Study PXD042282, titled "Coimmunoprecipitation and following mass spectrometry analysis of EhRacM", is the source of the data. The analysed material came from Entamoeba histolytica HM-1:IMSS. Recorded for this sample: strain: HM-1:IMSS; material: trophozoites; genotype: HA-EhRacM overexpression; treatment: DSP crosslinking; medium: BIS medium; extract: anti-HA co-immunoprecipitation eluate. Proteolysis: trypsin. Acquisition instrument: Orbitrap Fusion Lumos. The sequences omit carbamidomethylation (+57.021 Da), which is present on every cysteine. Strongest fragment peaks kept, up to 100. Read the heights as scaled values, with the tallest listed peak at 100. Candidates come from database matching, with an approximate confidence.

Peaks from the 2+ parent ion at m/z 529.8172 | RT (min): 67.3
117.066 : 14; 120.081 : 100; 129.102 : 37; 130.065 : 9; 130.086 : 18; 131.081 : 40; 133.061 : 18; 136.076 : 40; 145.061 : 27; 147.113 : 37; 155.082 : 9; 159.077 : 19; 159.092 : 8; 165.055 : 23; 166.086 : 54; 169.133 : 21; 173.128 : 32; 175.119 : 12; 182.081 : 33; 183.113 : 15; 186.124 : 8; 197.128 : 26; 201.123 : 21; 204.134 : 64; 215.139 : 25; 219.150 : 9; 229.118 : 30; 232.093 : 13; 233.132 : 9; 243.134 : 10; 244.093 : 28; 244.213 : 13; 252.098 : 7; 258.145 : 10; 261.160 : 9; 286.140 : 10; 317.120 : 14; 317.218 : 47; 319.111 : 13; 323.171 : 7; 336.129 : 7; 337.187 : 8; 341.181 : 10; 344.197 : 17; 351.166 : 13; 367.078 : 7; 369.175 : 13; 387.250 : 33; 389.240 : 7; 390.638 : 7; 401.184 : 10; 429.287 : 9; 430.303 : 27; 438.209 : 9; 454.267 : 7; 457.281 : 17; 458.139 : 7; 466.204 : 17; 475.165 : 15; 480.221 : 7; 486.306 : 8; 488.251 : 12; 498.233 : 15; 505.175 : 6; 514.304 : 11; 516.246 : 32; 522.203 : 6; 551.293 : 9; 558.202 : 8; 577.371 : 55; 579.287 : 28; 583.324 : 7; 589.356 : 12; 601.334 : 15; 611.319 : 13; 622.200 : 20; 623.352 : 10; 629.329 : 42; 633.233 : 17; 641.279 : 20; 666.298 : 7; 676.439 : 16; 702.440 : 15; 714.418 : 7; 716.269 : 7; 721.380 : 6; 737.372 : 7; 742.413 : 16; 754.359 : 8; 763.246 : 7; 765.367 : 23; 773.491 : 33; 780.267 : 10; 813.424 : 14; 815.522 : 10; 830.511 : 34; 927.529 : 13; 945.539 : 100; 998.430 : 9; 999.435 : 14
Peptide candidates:
* LN(+0.98)GPVFIIGK	0.99
Modified residues: deamidation on N2; Chemical formula: C51H83N11O13; Theoretical neutral mass: 1057.6172 Da; Precursor error: +2.5 ppm; Intensity explained: 43%; Cleavages seen: 9 of 9; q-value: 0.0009; Protein: 40S ribosomal protein S7 (EHI_067530, C4M9F9); Position in protein: 91-100; Order not fixed by the main ion series: none
Assigned peaks: imm. F = 120.081, y1-18 = 129.102, y1-17 = 130.086, y1 = 147.113, y2-18 = 186.124, a2 = 201.123, y2 = 204.134, b2 = 229.118, a3 = 258.145, b3 = 286.140, y3 = 317.218, internal PVF = 344.197, internal N(+0.98)GPV = 369.175, y7^2 = 387.250, y4 = 430.303, internal PVFI = 457.281, y5 = 577.371, a6 = 601.334, b6-18 = 611.319, b6 = 629.329, y6 = 676.439, a7 = 714.418, b7 = 742.413, y7 = 773.491, y8 = 830.511, y9 = 945.539